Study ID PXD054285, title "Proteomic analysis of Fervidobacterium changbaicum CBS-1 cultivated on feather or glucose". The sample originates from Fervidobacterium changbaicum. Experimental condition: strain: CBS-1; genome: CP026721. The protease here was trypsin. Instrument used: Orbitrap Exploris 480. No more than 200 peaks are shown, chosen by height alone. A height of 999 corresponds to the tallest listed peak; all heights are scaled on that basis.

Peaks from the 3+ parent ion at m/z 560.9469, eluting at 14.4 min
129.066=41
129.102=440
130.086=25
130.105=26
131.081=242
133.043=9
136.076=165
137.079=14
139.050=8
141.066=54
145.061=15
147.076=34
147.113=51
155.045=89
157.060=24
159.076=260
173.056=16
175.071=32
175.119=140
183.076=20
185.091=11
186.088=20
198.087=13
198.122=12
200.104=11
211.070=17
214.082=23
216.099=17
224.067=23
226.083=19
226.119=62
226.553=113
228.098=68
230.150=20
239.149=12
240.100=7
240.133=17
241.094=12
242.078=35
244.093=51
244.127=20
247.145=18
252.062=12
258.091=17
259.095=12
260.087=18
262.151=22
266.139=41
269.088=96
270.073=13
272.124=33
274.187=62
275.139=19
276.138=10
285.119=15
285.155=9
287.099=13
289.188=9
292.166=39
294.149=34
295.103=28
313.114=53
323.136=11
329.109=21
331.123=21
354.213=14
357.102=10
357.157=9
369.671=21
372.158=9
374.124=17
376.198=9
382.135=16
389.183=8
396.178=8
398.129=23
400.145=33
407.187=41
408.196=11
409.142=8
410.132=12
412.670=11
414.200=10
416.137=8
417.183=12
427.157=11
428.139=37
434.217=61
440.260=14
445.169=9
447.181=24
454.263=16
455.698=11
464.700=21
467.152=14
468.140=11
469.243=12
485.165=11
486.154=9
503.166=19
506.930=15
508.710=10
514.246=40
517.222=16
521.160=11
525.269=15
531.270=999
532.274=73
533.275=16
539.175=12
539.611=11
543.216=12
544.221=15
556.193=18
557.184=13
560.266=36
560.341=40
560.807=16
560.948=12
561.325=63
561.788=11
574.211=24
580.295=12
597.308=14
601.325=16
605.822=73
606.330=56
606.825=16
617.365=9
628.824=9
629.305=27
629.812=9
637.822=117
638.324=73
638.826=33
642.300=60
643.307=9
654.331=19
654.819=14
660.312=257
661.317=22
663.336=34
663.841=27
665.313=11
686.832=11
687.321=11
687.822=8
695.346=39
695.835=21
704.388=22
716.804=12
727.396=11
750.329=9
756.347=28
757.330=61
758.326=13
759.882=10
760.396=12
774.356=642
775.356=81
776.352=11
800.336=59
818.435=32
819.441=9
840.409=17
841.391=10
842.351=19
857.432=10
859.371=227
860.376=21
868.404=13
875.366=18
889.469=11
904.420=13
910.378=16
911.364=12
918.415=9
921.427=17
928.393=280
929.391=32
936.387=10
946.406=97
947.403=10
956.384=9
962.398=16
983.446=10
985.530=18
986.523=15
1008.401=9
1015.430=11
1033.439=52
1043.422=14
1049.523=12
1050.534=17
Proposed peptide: YKDPQKQQEELM[Oxidation]K (prob. 0.90)
Elemental formula: C72H117N19O25S; Mass error: -0.0 ppm; Explained intensity: 19%; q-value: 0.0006; Organism: Fervidobacterium changbaicum; Neutral mass: 1679.819 Da
What each peak is: 129.102 = y1-H2O; 136.076 = immonium Y; 637.822 = y10 2+; 605.822 = y10-CH4SO 2+; 638.324 = y10 2+ isotope; 147.113 = y1; 407.187 = b3; 292.166 = b2; 695.346 = y11 2+; 294.149 = y2; 663.336 = y11-CH4SO 2+; 638.826 = y10 2+ 2nd isotope; 663.841 = y11-CH4SO 2+ isotope; 629.305 = y10-NH3 2+; 130.105 = y1-H2O isotope; 130.086 = y1-NH3; 230.150 = y2-CH4SO; 275.139 = b2-NH3; 985.530 = y8-CH4SO; 921.427 = y7; 525.269 = y8 2+; 137.079 = immonium Y isotope; 904.420 = y7-NH3; 760.396 = b6; 1049.523 = y8; 580.295 = y9-H2O 2+; 560.948 = parent 3+; 665.313 = y5; 686.832 = y11-NH3 2+; 539.611 = parent-CH4SO 3+; 857.432 = y7-CH4SO; 276.138 = y2-H2O; 628.824 = y10-H2O 2+; 629.812 = y10-NH3 2+ isotope; 389.183 = b3-H2O